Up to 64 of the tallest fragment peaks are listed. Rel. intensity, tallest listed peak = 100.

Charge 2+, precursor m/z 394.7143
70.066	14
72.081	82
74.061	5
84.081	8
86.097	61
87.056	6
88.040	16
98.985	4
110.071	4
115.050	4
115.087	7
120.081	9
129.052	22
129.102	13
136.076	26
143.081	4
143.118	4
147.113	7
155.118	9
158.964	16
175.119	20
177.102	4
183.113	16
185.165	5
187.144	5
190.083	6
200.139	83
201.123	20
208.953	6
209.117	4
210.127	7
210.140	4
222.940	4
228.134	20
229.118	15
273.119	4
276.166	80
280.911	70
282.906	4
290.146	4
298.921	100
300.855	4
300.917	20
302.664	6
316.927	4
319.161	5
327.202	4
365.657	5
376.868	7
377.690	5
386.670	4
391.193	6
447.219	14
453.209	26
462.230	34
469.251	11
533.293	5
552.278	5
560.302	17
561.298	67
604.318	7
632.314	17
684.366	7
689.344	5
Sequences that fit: {"NLVADTR": "80%", "VEIGAGDK": "5%", "none of these": "15%"}
Fragment assignments, taking the likeliest candidate: 200.139 is a2 | 72.081 is V immonium | 276.166 is y2 | 561.298 is y5 | 86.097 is L/I immonium | 462.230 is y4 | 228.134 is b2 | 175.119 is y1 | 88.040 is D immonium | 391.193 is y3 | 87.056 is a1 | 74.061 is T immonium | 327.202 is b3

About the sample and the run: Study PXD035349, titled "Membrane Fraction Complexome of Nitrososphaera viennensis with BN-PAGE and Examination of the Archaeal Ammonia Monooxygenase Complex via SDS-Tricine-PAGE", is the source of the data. The sample material stems from Nitrososphaera viennensis EN76. The study characterises the membrane protein complexes of the ammonia-oxidizing archaeon Nitrososphaera viennensis to determine the subunit composition of the ammonia monooxygenase (AMO) complex. Membrane proteins from bioreactor-grown cells were separated by blue native PAGE, and gel bands were analysed by proteomics. The main AMO band was further resolved by SDS-Tricine-PAGE, and an AmoC band was digested with trypsin, chymotrypsin or GluC to distinguish AmoC homologs. Sample conditions: strain: EN76; material: membrane fraction; medium: freshwater medium with ammonium chloride and pyruvate; setting: continuous bioreactor culture; extract: n-dodecyl-beta-D-maltoside solubilised membrane proteins, gel bands. For digestion, trypsin was used. For these measurements the instrument was Q Exactive HF. Charge deconvolution was applied to those fragments whose charge was readable.